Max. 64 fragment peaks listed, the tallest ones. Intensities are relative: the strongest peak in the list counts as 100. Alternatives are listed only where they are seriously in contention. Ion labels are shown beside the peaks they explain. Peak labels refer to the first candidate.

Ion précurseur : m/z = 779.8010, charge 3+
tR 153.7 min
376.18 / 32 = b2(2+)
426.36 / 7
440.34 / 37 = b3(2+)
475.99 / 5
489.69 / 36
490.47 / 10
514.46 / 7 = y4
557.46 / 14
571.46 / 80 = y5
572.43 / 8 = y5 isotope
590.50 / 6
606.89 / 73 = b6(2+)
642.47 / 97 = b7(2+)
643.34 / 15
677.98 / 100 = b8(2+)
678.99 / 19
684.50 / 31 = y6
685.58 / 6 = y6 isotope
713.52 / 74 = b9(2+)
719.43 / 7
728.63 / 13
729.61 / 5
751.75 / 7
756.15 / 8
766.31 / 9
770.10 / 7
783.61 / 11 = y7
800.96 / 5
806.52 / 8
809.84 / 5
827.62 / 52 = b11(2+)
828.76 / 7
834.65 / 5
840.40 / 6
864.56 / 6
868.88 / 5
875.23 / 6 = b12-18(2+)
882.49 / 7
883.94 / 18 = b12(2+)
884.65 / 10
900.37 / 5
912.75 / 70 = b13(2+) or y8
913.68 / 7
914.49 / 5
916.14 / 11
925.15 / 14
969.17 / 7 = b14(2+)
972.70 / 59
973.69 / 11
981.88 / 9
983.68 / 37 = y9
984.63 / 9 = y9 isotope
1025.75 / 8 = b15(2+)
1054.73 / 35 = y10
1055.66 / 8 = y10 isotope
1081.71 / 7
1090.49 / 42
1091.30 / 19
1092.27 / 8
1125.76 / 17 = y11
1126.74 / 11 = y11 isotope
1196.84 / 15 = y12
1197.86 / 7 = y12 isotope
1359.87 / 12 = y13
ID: (tmt)-YK(tmt)EVYAAAAEVLGLILR
Confidence: 99%
Other contenders: none
Mods: a TMT 6/10/11-plex tag on the N-terminus and a TMT 6/10/11-plex tag on K2
Calculated mass: 2336.3873 Da
Intensity explained: 67%
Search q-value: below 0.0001
From protein: DNA-dependent protein kinase catalytic subunit (PRKDC, P78527)
Position in protein: 2312-2328
Species: Homo sapiens
Residues whose order the peaks leave open: Y1-K2, L16-R17

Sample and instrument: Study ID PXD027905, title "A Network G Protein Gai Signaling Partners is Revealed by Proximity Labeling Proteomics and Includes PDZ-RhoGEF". Sample organism: Homo sapiens. Digestion enzyme: trypsin. Acquisition details: instrument Orbitrap Fusion, fragmentation CID. Fragment m/z values are accurate only to about 0.5.